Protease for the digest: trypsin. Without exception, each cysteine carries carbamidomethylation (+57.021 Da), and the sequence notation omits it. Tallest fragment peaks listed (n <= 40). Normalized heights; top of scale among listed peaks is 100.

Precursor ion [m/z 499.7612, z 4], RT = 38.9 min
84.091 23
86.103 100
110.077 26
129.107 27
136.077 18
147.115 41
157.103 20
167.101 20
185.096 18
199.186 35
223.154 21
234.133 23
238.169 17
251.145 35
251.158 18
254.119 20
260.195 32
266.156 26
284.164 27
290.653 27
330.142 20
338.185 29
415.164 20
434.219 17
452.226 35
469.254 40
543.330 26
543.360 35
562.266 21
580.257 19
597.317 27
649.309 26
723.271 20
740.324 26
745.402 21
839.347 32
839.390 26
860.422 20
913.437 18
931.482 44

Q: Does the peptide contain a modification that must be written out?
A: No reportable modification.

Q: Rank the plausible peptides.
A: IHSNQCVLLADDSPSVLK [99%]

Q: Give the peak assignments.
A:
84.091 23 ?
86.103 100 ?
110.077 26 ?
129.107 27 ?
136.077 18 ?
147.115 41 y1
157.103 20 ?
167.101 20 ?
185.096 18 SP internal
199.186 35 ?
223.154 21 a2
234.133 23 ?
238.169 17 ?
251.145 35 b2
251.158 18 ?
254.119 20 ?
260.195 32 y2
266.156 26 PSV-H2O internal
284.164 27 PSV internal
290.653 27 b5++
330.142 20 SNQ internal
338.185 29 b3
415.164 20 ?
434.219 17 b4-H2O
452.226 35 b4
469.254 40 ?
543.330 26 ?
543.360 35 y5
562.266 21 b5-H2O
580.257 19 ?
597.317 27 ?
649.309 26 ?
723.271 20 b6-NH3
740.324 26 b6
745.402 21 y7
839.347 32 ?
839.390 26 b7
860.422 20 y8
913.437 18 y9-H2O
931.482 44 y9